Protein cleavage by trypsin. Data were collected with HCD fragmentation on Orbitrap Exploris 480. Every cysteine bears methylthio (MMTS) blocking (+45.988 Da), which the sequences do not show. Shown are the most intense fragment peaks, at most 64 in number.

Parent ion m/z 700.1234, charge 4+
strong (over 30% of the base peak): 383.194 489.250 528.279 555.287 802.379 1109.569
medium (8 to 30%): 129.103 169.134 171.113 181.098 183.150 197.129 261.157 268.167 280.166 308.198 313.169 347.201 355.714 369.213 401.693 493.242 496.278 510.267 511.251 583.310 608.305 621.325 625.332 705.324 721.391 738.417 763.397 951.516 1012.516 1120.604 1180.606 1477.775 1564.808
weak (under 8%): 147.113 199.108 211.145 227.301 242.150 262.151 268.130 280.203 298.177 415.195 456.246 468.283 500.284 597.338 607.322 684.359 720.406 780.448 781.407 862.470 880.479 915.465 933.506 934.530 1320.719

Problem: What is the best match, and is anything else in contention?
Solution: IGAATNPIPVADISPTVAPPIPSEPMNK, probability 99%

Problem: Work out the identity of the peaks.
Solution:
mz,ion
129.103,y1-H2O
147.113,y1
169.134,PV-CO internal
171.113,b2
181.098,PT-H2O internal
183.150,PI-CO internal
197.129,PV internal
199.108,PT internal
211.145,PI internal
242.150,b3
261.157,y2
268.167,PVA internal
280.166,ISP-H2O internal
298.177,ISP internal
308.198,PIP internal
369.213,PTVA internal
383.194,PVAD internal
401.693,y7^2+
489.250,y4
496.278,PVADI internal
500.284,a6
510.267,b6-H2O
511.251,b6-NH3
528.279,b6
555.287,y10^2+
583.310,PVADIS internal
597.338,a7
607.322,b7-H2O
608.305,b7-NH3
621.325,PPIPSE internal
625.332,b7
705.324,y6
720.406,b8-H2O
721.391,b8-NH3
738.417,b8
802.379,y7
915.465,y8
934.530,b10
1012.516,y9
1109.569,y10
1120.604,b12
1180.606,y11
1320.719,b14
1477.775,y14
1564.808,y15

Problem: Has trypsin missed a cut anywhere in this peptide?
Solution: No.